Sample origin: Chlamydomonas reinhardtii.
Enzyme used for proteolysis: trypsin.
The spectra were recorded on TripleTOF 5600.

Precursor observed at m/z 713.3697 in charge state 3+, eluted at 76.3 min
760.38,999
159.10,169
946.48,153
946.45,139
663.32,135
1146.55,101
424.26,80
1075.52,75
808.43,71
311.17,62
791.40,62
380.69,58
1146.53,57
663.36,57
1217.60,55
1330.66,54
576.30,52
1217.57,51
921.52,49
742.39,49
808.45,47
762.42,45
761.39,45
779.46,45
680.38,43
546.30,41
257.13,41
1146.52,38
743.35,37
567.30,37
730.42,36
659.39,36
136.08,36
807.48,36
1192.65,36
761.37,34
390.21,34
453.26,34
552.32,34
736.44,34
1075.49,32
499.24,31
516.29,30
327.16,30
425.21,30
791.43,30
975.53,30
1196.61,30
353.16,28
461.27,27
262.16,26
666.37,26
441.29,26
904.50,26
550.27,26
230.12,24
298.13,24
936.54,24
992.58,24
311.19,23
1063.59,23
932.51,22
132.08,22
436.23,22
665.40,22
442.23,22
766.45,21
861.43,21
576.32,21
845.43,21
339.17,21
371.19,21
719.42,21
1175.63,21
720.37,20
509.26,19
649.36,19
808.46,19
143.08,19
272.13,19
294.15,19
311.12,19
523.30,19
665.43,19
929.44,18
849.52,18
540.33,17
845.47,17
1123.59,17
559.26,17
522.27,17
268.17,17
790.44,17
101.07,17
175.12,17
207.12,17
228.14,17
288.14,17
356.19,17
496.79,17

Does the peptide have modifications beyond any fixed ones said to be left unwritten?
No.

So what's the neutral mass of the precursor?
2137.087 Da [(m/z − 1.00728) × 3].

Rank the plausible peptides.
AANPVNLQIAAEWPSWQSR [99%]

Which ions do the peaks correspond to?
{"760.38": "y(6)", "159.10": "imm. W", "946.45": "y(7)", "663.32": "y(5)", "808.43": "b(8)", "311.17": "NPV internal", "791.40": "b(8)-NH3", "380.69": "y(6)²⁺", "1146.53": "y(9)", "663.36": "b(7)-NH3", "1330.66": "y(11)", "576.30": "y(4)", "1217.57": "y(10)", "921.52": "b(9)", "680.38": "b(7)", "257.13": "b(3)", "743.35": "y(6)-NH3", "567.30": "b(6)", "1192.65": "b(12)", "390.21": "y(3)", "453.26": "b(5)", "1075.49": "y(8)", "499.24": "PSWQ internal", "975.53": "b(10)-NH3", "262.16": "y(2)", "904.50": "b(9)-NH3", "550.27": "b(6)-NH3", "992.58": "b(10)", "1063.59": "b(11)", "436.23": "b(5)-NH3", "665.40": "PVNLQI internal", "1175.63": "b(12)-NH3", "143.08": "b(2)", "929.44": "y(7)-NH3", "559.26": "y(4)-NH3", "790.44": "b(8)-H2O", "175.12": "y(1)", "228.14": "NL internal", "356.19": "NLQ internal"}

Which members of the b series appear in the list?
b2, b3, b5, b6, b7, b8, b9, b10, b11 and b12.

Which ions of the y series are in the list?
y1, y2, y3, y4, y5, y6, y7, y8, y9, y10 and y11.

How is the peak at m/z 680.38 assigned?
It is b(7) at m/z 680.38: the first 7 residues (AANPVNL), charge 1+.

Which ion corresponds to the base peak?
The peak at m/z 760.38 is y(6): the last 6 residues (PSWQSR), charge 1+.